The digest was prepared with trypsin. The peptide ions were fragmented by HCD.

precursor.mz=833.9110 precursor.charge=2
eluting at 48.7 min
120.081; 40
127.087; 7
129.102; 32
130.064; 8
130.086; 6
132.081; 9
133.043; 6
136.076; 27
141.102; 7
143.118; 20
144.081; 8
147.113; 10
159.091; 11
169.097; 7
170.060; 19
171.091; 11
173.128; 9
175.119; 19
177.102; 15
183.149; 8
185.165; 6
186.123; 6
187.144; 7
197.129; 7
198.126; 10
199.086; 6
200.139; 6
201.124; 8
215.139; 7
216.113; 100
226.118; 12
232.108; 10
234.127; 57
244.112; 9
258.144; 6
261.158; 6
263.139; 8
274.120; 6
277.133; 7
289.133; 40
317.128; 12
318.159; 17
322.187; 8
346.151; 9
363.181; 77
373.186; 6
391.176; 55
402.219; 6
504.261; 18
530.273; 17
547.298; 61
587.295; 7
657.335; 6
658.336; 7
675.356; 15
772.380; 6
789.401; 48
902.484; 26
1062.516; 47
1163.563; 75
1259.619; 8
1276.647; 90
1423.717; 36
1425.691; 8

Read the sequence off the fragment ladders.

Precursor record: m/z 833.9110 | charge 2+ | neutral mass 1665.807 Da.

y series, reading in from the C-terminus, initial value water plus a proton (19.018):
y1 175.119: +156.101 = R
y2 322.187: +147.068 = F
y4 547.298: +225.111 = a gap that fits P + Q (order open)
y5 675.356: +128.058 = Q
y6 789.401: +114.045 = N
y7 902.484: +113.083 = L/I
y8 1062.516: +160.032 = C(+57.02)
y9 1163.563: +101.047 = T
y10 1276.647: +113.084 = L/I
y11 1423.717: +147.070 = F
Gap from the last y ion to MH+: 243.10 = W with the terminal +57.02

Start at 1.007 (a proton) and follow the b series from the N-terminus:
b? 391.176: +390.169 = residues not identified by this step
b? 504.261: +113.085 = L/I

Sequence with mass gaps: [Carbamidomethyl]-WFLTC[Carbamidomethyl]LNQ{225.111}FR. L stands for leucine or isoleucine, which have the same mass.

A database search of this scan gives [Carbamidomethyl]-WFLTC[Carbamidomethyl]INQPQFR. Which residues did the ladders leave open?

225.111 Da is PQ, whose residues add up to 225.111.
Total: 1665.809 Da calculated, 1665.807 Da from the precursor.

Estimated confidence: 85%
Explained peaks: 120.08: F immonium | 133.04: C(cam) immonium | 159.09: W immonium | 175.12: y1 | 187.14: internal LT-CO | 197.13: internal LT-H2O | 215.14: internal LT | 216.11: a1 | 226.12: internal QP | 261.16: internal FL | 274.12: internal C[Carbamidomethyl]I | 322.19: y2 | 363.18: a2 | 373.19: internal PQF | 391.18: b2 | 504.26: b3 | 530.27: y4-NH3 | 547.30: y4 | 587.30: b4-H2O | 658.34: y5-NH3 | 675.36: y5 | 772.38: y6-NH3 | 789.40: y6 | 902.48: y7 | 1062.52: y8 | 1163.56: y9 | 1259.62: y10-NH3 | 1276.65: y10 | 1423.72: y11